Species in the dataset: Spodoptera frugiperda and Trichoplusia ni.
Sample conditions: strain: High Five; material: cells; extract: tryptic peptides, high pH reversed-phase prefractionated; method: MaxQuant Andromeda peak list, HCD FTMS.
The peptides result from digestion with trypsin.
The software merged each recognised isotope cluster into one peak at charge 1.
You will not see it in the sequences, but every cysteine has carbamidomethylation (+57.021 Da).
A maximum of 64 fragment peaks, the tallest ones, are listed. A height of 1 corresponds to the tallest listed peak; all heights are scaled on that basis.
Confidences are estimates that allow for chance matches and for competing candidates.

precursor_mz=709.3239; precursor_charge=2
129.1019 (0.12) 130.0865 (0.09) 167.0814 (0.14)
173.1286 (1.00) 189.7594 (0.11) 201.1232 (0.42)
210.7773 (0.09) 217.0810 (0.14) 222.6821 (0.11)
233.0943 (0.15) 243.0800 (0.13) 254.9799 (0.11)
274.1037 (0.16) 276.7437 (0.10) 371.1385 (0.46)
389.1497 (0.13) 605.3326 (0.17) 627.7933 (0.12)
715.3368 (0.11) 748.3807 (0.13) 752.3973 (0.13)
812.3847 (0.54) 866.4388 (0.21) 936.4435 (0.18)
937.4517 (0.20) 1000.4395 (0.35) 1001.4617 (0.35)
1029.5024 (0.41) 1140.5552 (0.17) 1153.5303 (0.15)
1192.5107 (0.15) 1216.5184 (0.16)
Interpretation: EMQYNFSDQKK
Match confidence: probable, 90%
Mods: none
Chemical formula: C61H92N16O21S
Monoisotopic mass: 1416.6344 Da
Mass error: -0.8 ppm
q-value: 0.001
Observed mass: 1416.633 Da
Fragment annotation:
371.1385 → b3-H2O
1029.5024 → y8
866.4388 → y7
605.3326 → y5
233.0943 → a2
243.0800 → b2-H2O
389.1497 → b3
752.3973 → y6
129.1019 → y1-H2O
130.0865 → y1-NH3